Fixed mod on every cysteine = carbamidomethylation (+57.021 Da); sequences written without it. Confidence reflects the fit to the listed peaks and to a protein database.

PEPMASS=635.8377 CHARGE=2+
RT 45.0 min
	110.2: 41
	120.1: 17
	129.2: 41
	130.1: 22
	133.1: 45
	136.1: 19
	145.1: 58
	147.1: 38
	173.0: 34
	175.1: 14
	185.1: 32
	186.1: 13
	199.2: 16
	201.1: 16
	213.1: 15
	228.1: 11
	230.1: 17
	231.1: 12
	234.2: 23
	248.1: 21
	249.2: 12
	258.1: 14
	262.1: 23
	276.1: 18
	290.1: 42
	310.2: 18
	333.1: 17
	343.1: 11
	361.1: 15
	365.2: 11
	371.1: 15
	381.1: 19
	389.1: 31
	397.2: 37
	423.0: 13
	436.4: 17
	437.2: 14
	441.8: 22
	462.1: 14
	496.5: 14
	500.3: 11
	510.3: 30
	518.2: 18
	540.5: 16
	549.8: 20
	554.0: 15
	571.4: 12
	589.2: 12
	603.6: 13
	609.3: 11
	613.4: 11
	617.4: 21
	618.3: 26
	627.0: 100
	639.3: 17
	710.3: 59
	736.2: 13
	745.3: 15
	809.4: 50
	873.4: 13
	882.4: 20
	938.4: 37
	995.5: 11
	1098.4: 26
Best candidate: QFIHQVHFSK
Assignment confidence: 99%
Modifications: none
Precursor error: -0.8 ppm
Cleavages seen: 8 of 9
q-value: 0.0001
Stretches of unproven order: Q1-F2
Annotated peaks: 110.2 Imm-H, 120.1 Imm-F, 129.2 y1-18, 147.1 y1, 234.2 y2, 248.1 a2, 258.1 b2-18, 276.1 b2, 361.1 a3, 371.1 b3-18, 381.1 y3, 389.1 b3, 441.8 y7^2, 500.3 y4-18, 518.2 y4, 617.4 y5, 627.0 prec-18^2, 745.3 y6, 873.4 b7-17, 882.4 y7, 995.5 y8

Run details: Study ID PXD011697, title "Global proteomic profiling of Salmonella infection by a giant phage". Species: Salmonella phage SPN3US. Experimental condition: material: cells; medium: M9CA medium with glucose. Enzyme used for proteolysis: trypsin. Instrument of acquisition: Orbitrap Fusion Lumos. Expect fragment mass errors of up to 0.5 m/z.